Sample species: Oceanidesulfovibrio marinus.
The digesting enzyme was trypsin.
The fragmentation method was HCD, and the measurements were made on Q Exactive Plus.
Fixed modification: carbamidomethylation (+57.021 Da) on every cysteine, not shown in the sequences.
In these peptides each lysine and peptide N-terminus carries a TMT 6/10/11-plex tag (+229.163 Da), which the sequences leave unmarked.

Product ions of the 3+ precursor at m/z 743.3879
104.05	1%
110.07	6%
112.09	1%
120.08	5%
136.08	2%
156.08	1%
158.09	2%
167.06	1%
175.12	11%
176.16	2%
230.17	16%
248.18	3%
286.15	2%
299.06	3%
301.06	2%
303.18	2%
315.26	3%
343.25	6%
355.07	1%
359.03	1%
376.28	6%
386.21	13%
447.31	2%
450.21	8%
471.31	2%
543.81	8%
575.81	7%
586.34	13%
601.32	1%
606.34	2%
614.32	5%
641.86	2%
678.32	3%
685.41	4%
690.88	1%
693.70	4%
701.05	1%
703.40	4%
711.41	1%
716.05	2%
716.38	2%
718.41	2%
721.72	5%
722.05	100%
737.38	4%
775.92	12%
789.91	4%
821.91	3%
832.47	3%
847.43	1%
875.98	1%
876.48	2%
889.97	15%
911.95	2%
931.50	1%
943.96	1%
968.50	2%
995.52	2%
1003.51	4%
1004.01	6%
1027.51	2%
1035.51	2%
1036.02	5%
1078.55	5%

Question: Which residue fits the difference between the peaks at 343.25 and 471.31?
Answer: Peak-to-peak difference 128.06; matches glutamine (Q), residue mass 128.06.

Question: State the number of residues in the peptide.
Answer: 14 residues long.

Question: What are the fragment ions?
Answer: imm M (104.05); imm R-NH3 (112.09); imm F (120.08); y1-NH3 (158.09); y1 (175.12); tag ion (230.17); y2-NH3 (286.15); y2 (303.18); a1 (315.26); b1 (343.25); y3-CH4SO (386.21); y3 (450.21); b2 (471.31); y7-CH4SO^2 (543.81); y7^2 (575.81); b3 (586.34); y5-CH4SO (614.32); y5 (678.32); b4 (685.41); b8^2 (718.41); parent-CH4SO^3 (722.05); parent-H2O^3 (737.38); b9^2 (775.92); y11-CH4SO^2 (789.91); y11^2 (821.91); b11^2 (889.97); b13^2 (1027.51); b7 (1078.55)

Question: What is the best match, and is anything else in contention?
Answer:
1. LQDVFMDKDLDM(ox)QR - 99%

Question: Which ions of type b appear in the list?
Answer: b1, b2, b3, b4, b7, b8, b9, b11 and b13.

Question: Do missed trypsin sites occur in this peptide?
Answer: Yes; the enzyme missed 1, after K8.